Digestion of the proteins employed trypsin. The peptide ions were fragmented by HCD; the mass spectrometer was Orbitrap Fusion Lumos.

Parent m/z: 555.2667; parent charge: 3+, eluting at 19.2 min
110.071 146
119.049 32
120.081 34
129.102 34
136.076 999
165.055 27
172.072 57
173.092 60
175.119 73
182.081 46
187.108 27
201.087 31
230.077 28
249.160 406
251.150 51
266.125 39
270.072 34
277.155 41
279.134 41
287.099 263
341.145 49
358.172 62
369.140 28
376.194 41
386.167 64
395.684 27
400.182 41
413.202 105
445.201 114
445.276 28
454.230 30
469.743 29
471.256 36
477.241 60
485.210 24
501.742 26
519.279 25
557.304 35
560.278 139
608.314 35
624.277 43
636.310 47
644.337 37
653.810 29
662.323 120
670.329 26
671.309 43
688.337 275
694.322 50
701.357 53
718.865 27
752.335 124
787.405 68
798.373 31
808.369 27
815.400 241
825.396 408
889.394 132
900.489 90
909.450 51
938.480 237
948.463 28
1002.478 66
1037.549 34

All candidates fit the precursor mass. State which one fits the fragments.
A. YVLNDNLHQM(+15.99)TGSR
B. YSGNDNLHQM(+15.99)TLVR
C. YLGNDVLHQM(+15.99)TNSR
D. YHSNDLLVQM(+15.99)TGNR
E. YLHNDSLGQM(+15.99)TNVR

Candidate C. b and y ions with a match: 1 for A, 2 for B, 11 for C, 1 for D and 4 for E.

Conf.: confident
Labelled peaks: 136.076 [immonium Y], 825.396 [y7-CH4SO], 249.160 [a2], 688.337 [y6-CH4SO], 287.099 [internal GND], 938.480 [y8-CH4SO], 110.071 [immonium H], 560.278 [y5-CH4SO], 889.394 [y7], 752.335 [y6], 662.323 [y12-CH4SO²⁺], 445.201 [y7²⁺], 413.202 [y7-CH4SO²⁺], 175.119 [y1], 1002.478 [y8], 386.167 [internal GNDV], 477.241 [y4], 172.072 [internal GN], 251.150 [internal LH], 694.322 [y12²⁺], 624.277 [y5], 376.194 [y3], 400.182 [internal LGND], 277.155 [b2], 266.125 [internal HQ], 1037.549 [y9-CH4SO], 469.743 [y8-CH4SO²⁺], 230.077 [internal ND], 501.742 [y8²⁺]